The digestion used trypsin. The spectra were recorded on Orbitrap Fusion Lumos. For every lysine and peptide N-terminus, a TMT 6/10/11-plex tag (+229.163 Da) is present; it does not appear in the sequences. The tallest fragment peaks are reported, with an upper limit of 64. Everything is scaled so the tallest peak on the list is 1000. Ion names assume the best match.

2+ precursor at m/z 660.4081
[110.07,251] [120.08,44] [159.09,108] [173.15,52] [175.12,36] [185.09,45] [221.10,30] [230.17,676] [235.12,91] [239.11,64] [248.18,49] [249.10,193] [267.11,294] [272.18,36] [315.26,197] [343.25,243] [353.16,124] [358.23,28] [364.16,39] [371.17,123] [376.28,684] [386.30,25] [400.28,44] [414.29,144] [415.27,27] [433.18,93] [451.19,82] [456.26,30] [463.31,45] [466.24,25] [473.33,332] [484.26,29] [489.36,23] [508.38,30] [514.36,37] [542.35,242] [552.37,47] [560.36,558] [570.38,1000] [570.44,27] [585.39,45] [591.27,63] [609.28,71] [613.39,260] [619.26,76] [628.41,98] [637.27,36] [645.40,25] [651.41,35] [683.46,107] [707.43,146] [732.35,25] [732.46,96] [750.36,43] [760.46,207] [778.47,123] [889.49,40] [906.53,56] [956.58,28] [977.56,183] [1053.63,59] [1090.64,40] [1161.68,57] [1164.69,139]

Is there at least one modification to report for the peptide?
No reportable modification.

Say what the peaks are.
376.28 [y1 +K] | 463.31 [y2 +S] | 560.36 [y3 +P] | 707.43 [y4 +F] | 778.47 [y5 +A] | 906.53 [y6 +Q] | 977.56 [y7 +A] | 343.25 [b1 +I] | 414.29 [b2 +A] | 542.35 [b3 +Q] | 613.39 [b4 +A] | 760.46 [b5 +F] | 889.49 [y6-NH3] | 315.26 [a1] | 386.30 [a2] | 514.36 [a3] | 585.39 [a4] | 732.46 [a5] | 651.41 [parent-H2O 2+] | 120.08 [immonium F] | 230.17 [tag ion]

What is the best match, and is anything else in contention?
IAQAFPSK 99%

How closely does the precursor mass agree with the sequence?
Calculation gives m/z 660.4080, hence an error of +0.1 ppm.

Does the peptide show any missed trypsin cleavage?
None present.

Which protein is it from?
non-specific serine/threonine protein kinase (MAST4, A0A8I3NJ64), residues 1443 to 1450 (other genes whose proteins hold it: 6).

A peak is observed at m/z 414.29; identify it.
m/z 414.29 is labelled b2, which refers to the first 2 residues (IA), charge 1+.